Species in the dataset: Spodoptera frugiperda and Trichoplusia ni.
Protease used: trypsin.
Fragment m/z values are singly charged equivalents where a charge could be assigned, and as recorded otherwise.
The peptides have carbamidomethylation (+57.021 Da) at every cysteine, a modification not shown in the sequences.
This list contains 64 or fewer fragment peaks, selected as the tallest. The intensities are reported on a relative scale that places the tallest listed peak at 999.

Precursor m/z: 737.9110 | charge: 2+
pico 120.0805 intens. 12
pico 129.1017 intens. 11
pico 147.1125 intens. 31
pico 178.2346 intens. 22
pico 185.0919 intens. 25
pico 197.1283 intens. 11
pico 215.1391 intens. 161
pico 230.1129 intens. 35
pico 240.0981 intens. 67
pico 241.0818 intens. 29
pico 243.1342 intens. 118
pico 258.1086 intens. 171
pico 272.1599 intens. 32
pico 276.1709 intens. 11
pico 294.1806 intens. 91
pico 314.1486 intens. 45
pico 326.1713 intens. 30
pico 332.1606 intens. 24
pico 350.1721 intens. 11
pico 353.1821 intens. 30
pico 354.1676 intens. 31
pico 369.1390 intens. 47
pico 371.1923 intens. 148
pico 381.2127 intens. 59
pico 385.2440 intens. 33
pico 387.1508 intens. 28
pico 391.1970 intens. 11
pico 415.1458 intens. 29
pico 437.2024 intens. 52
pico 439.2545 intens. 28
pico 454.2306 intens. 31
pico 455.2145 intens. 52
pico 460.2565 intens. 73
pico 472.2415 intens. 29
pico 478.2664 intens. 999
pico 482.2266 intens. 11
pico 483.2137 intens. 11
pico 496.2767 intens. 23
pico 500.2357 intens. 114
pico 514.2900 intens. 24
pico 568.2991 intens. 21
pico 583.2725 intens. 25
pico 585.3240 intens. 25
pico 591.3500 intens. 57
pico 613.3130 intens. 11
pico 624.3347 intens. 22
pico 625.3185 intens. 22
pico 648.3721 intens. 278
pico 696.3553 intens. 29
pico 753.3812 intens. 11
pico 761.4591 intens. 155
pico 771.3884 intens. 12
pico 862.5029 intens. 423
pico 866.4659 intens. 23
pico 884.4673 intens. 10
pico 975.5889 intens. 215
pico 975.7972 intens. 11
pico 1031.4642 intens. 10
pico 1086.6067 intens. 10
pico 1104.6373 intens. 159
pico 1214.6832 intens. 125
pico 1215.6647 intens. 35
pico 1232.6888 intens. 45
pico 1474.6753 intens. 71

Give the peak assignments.
ion	m/z
imm F	120.0805
y1-H2O	129.1017
y1	147.1125
int(PS)	185.0919
a2	215.1391
int(EQ-CO)	230.1129
int(EQ-H2O)	240.0981
b2	243.1342
int(EQ)	258.1086
int(TLG)	272.1599
y2-H2O	276.1709
y2	294.1806
int(PSF-H2O)	314.1486
int(PSF)	332.1606
b3-H2O	353.1821
b3-NH3	354.1676
int(EQE-H2O)	369.1390
b3	371.1923
y3	381.2127
int(ITLG)	385.2440
int(EQE)	387.1508
y4-H2O	460.2565
a4	472.2415
y4	478.2664
b4-H2O	482.2266
b4-NH3	483.2137
b4	500.2357
a5	585.3240
y5	591.3500
b5	613.3130
y6	648.3721
b6-H2O	696.3553
y7	761.4591
y8	862.5029
b8-H2O	866.4659
b8	884.4673
y9	975.5889
y10	1104.6373
y11-H2O	1214.6832
y11-NH3	1215.6647
y11	1232.6888

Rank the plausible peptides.
LEQEITLGIPSFK, confident, 99%